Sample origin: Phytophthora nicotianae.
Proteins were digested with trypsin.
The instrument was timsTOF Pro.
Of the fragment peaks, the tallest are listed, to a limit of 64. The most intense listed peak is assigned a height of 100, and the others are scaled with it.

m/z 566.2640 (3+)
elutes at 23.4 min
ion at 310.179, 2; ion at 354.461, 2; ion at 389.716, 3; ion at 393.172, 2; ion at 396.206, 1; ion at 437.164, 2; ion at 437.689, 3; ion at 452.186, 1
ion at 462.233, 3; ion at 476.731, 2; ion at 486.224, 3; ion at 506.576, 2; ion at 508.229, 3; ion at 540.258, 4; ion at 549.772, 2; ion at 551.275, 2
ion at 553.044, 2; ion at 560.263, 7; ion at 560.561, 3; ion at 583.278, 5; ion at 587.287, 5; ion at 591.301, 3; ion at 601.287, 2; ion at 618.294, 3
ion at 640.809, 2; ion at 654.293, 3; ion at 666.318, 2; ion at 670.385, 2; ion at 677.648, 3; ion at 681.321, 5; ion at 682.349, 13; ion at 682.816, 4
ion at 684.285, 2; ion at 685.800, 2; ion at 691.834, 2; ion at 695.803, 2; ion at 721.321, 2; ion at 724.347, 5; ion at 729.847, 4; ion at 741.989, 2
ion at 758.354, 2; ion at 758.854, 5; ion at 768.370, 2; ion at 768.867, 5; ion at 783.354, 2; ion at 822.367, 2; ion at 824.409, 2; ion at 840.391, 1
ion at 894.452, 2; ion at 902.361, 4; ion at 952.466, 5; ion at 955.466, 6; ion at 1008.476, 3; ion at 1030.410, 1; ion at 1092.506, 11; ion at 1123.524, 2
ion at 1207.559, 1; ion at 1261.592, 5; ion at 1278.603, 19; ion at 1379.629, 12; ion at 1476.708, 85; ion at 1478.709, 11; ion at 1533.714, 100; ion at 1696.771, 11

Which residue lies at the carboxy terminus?
K = lysine.

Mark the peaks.
310.179 → y2 +YK
583.278 → y5 +GSE
682.349 → y6 +V
955.466 → y8 +C[+57.0215]I
1092.506 → y9 +H
1278.603 → y10 +W
1379.629 → y11 +T
1476.708 → y12 +P
1533.714 → y13 +G
902.361 → b7
508.229 → b8^2 +I
1261.592 → y10-NH3
681.321 → y11-H2O^2
729.847 → y12-H2O^2
758.354 → y13-H2O^2
758.854 → y13-NH3^2
560.263 → precursor-H2O^3

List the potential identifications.
  YGPTWHC[+57.0215]IVGSEYK [very strong, 99%]

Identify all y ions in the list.
y2, y5, y6, y8, y9, y10, y11, y12 and y13.

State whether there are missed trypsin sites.
None present.

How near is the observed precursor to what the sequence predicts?
The calculated value is m/z 566.2645, and the resulting error is -0.8 ppm.